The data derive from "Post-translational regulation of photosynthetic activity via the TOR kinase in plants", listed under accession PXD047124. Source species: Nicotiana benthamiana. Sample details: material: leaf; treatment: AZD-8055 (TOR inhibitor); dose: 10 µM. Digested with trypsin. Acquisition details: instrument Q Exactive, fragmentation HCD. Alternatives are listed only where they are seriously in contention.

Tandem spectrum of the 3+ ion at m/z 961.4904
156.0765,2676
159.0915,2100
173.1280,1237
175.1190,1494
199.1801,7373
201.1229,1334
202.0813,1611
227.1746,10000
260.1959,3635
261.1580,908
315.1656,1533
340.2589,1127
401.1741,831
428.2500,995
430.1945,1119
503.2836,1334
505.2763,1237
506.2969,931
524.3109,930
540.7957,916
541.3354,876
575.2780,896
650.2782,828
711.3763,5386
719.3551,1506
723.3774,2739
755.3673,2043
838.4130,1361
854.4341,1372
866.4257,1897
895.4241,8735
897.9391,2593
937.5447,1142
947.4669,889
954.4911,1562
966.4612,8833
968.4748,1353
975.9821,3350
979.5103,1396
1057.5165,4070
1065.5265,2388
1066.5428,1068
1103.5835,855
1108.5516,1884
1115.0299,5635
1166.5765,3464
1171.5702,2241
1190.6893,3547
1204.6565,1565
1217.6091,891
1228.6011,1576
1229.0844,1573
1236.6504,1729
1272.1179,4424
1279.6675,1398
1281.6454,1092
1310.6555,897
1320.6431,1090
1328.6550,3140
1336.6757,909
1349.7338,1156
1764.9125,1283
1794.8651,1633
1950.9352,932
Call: LLISNLDYGVSNEDIKELFSEAGDIK
Confidence: near certain
PTMs: none; Theoretical neutral mass: 2881.4597 Da; Precursor mass error: -3.6 ppm; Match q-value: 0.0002; Neutral mass: 2881.449 Da; Order not fixed by the main ion series: N12-D14, S20-E21, A22-D24, I25-K26
Identified fragments: 260.1959 y(2), 503.2836 y(5), 719.3551 y(7), 866.4257 y(8), 979.5103 y(9), 1108.5516 y(10), 1236.6504 y(11), 1349.7338 y(12), 854.4341 y(15)^2, 1794.8651 y(16), 897.9391 y(16)^2, 947.4669 y(17)^2, 1950.9352 y(18), 975.9821 y(18)^2, 1057.5165 y(19)^2, 1115.0299 y(20)^2, 1171.5702 y(21)^2, 1228.6011 y(22)^2, 1272.1179 y(23)^2, 1328.6550 y(24)^2, 227.1746 b(2), 340.2589 b(3), 541.3354 b(5), 524.3109 b(5)-NH3, 1217.6091 b(22)-NH3^2, 199.1801 a(2), 173.1280 internal IS-CO, 201.1229 internal IS, 202.0813 internal SN, 261.1580 internal LF, 315.1656 internal ISN, 428.2500 internal LISN, 430.1945 internal SNLD